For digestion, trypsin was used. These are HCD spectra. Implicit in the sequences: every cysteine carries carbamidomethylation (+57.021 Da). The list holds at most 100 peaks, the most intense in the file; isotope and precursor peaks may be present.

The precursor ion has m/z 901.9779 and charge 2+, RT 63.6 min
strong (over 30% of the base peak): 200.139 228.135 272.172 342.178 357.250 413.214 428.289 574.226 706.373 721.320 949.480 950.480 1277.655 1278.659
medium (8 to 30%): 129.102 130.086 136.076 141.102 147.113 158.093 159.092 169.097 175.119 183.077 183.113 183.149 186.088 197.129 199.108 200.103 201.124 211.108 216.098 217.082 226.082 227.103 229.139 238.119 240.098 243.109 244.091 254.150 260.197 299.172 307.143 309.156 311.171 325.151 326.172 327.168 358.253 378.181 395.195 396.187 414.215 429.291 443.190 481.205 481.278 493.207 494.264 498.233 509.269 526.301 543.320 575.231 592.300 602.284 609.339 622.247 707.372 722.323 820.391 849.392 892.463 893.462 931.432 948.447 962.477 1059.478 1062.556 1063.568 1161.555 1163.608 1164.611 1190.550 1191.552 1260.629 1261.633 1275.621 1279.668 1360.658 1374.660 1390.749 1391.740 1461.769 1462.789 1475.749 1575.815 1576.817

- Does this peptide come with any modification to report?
  No, none to report.

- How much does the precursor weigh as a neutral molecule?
  Neutral mass = 2 × (m/z − 1.00728) = 1801.941 Da.

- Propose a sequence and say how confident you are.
  #1 NLNAINTIGWYDAPLK - 99%

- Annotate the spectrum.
  m/z 228.135: b2
m/z 949.480: y8
m/z 413.214: b4
m/z 357.250: y3
m/z 1277.655: y11
m/z 200.139: a2
m/z 1278.659: y11 13C
m/z 950.480: y8 13C
m/z 342.178: b3
m/z 428.289: y4
m/z 706.373: y6
m/z 299.172: internal LNA
m/z 1390.749: y12
m/z 1062.556: y9
m/z 147.113: y1
m/z 136.076: Imm-Y
m/z 1063.568: y9 13C
m/z 186.088: internal NA
m/z 543.320: y5
m/z 396.187: b4-NH3
m/z 1260.629: b11
m/z 129.102: y1-H2O
m/z 211.108: b2-NH3
m/z 216.098: internal NT
m/z 414.215: b4 13C
m/z 130.086: y1-NH3
m/z 325.151: b3-NH3
m/z 1575.815: y14
m/z 892.463: y7
m/z 1461.769: y13
m/z 893.462: y7 13C
m/z 169.097: internal AP
m/z 358.253: y3 13C
m/z 1576.817: y14 13C
m/z 429.291: y4 13C
m/z 1279.668: y11 13C2
m/z 1163.608: y10
m/z 260.197: y2
m/z 1164.611: y10 13C
m/z 229.139: b2 13C
m/z 141.102: internal AP-CO
m/z 707.372: y6 13C
m/z 158.093: internal NA-CO
m/z 159.092: Imm-W
m/z 1261.633: b11 13C
m/z 509.269: b5-NH3
m/z 526.301: b5